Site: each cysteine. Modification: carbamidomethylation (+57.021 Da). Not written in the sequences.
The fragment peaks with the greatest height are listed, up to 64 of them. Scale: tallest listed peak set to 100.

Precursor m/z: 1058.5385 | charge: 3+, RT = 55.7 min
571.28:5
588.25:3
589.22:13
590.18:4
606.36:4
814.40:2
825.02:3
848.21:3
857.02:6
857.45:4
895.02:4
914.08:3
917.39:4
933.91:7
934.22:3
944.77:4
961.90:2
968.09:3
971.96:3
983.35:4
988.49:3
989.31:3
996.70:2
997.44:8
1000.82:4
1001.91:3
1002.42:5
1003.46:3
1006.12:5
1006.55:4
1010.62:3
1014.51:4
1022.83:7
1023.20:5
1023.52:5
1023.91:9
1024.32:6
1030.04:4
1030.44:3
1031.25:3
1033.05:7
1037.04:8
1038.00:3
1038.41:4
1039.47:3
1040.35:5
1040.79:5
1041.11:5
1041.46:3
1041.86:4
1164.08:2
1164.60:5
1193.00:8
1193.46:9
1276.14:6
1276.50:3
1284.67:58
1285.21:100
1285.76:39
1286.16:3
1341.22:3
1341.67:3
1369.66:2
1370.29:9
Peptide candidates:
1) ASNYGLPSGPSAPVDAFSSIDHKQPPLAPPR [very likely]
Bonds covered: 4 of 30; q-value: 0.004; Measured neutral mass: 3172.594 Da; Order taken from the database: A1-G5, P7-S8, G9-A12, P13-R31
What each peak is: 589.22 = b6-NH3, 590.18 = b6-NH3 iso1, 606.36 = b6, 1037.04 = y19++, 1193.00 = y23++, 1284.67 = y25++, 1341.22 = y26++

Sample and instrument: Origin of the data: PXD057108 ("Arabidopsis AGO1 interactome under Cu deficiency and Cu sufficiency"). Organism(s): Arabidopsis thaliana. Recorded for this sample: strain: Col-0; material: seedlings; time: 12 days growth; extract: Strep-Tactin affinity purification of TST-AGO1 complexes. The digest was prepared with trypsin. Acquisition details: instrument Orbitrap Fusion, fragmentation CID. Fragment masses are of low resolution, good to about 0.5 m/z.